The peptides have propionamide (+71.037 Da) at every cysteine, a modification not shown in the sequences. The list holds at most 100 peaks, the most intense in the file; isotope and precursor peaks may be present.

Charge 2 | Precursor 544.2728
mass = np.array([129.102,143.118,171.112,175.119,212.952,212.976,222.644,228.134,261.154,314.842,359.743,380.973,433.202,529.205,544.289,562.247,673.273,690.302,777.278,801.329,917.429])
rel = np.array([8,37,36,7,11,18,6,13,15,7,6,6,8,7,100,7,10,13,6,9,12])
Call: AVVQQEGDNK [almost certain]
Modified residues: none; Chemical formula: C44H74N14O18; Mass error: +0.5 ppm; Share of listed intensity explained: 49%; Backbone bonds with an ion: 5 of 9; Protein: Fatty acid-binding protein, liver (FABP1, P80425); Protein positions: 81-90; Order not shown by the fragments: A1-V2, V3-Q4, G7-D8, N9-K10
Fragment annotation: 261.154 = y2 | 433.202 = y4 | 562.247 = y5 | 690.302 = y6 | 917.429 = y8 | 171.112 = b2 | 129.102 = y1-H2O | 673.273 = y6-NH3 | 801.329 = y7-NH3 | 143.118 = a2 | 228.134 = int. VQ

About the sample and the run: Organism of origin: Bos taurus. The sample: strain: German Holstein; material: kidney cortex and medulla; medium: total mixed ration, 15% crude protein. Proteolysis: trypsin. Measurements were performed with Q Exactive HF as the instrument.